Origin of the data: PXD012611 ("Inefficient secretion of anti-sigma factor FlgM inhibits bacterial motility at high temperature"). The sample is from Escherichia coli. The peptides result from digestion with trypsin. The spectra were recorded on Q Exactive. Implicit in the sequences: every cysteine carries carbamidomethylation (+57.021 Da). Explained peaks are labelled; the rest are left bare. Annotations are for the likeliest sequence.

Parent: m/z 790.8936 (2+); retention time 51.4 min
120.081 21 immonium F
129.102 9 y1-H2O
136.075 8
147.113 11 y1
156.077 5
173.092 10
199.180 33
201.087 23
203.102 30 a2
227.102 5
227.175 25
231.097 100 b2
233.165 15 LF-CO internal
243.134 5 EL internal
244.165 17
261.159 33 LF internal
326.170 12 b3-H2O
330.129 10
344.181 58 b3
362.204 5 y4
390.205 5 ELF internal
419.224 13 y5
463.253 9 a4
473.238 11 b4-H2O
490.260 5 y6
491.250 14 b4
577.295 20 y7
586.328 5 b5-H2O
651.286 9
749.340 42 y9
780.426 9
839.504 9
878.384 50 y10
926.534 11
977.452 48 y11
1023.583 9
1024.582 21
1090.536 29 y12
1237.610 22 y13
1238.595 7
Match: TELFLVEGDSAGGSAK
Reliability: confident
Precursor error: -0.2 ppm; Explained intensity: 73%; Backbone bonds with an ion: 11 of 15